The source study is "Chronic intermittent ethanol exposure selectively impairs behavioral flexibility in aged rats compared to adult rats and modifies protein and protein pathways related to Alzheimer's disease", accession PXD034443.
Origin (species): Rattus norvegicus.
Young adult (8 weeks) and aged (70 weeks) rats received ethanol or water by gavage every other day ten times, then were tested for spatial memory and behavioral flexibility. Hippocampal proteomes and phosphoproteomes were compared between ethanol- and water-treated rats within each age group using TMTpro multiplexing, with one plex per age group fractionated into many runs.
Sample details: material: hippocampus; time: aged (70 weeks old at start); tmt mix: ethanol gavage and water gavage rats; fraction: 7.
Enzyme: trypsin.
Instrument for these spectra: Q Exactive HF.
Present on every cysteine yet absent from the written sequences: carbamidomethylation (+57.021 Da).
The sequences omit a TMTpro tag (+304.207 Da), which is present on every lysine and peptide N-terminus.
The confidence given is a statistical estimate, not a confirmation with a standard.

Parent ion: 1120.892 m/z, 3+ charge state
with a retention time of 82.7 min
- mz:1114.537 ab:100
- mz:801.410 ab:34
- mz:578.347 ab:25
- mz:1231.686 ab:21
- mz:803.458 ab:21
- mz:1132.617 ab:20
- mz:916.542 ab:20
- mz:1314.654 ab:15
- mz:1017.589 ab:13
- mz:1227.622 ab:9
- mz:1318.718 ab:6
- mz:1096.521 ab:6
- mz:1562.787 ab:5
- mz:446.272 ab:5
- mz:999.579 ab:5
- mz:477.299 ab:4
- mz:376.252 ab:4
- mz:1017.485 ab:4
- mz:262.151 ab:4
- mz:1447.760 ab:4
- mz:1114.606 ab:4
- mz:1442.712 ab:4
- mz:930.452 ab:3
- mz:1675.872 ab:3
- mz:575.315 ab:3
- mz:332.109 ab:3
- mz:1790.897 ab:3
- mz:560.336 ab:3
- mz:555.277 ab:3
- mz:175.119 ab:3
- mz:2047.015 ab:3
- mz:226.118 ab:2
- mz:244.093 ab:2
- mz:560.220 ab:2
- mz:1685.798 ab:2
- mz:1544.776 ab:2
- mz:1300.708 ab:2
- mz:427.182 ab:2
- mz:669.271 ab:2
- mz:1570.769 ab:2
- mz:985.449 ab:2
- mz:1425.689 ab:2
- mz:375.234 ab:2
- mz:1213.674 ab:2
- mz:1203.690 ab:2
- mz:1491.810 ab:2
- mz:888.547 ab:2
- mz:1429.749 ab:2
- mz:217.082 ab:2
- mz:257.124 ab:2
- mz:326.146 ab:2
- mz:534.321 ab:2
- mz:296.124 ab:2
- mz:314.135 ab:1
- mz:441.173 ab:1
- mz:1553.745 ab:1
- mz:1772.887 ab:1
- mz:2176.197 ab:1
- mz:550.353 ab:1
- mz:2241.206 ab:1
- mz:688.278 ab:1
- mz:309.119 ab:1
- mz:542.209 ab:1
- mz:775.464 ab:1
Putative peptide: ATTPQLTDVSEDLDQQSLPSEPEEALSR
ID confidence: firm
PTMs: only the fixed ones; Explained intensity: 96%; Bond coverage: 25 of 27; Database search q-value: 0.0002; From protein: Reticulophagy regulator 2 (Retreg2, Q3MHU5); Position in protein: 323-350; Species: Rattus norvegicus; Measured neutral mass: 3359.654 Da; Residues the ladder does not order: P4-Q5, P22-E23
Annotation: 1114.537 is y10, 801.410 is y7, 578.347 is b3, 1231.686 is b9, 803.458 is b5, 1132.617 is b8, 916.542 is b6, 1314.654 is y12, 1017.589 is b7, 1227.622 is y11, 1318.718 is b10, 1096.521 is y10-H2O, 1562.787 is b12, 446.272 is y4, 999.579 is b7-H2O, 477.299 is b2, 376.252 is b1, 1017.485 is y9, 262.151 is y2, 1447.760 is b11, 1114.606 is b8-H2O, 1442.712 is y13, 930.452 is y8, 1675.872 is b13, 575.315 is y5, 332.109 is internal SED, 1790.897 is b14, 560.336 is b3-H2O, 555.277 is internal PQLTD, 175.119 is y1, 2047.015 is b16, 226.118 is internal PQ, 244.093 is internal DQ, 1685.798 is y15, 1544.776 is b12-H2O, 1300.708 is b10-H2O, 427.182 is internal PEEA, 669.271 is internal PSEPEE, 1570.769 is y14, 1425.689 is y13-NH3, 375.234 is y3, 1213.674 is b9-H2O, 1203.690 is a9, 888.547 is a6, 1429.749 is b11-H2O, 217.082 is internal TD, 257.124 is internal QQ, 296.124 is internal PSE-H2O, 314.135 is internal PSE, 1553.745 is y14-NH3, 1772.887 is b14-H2O, 550.353 is a3, 775.464 is a5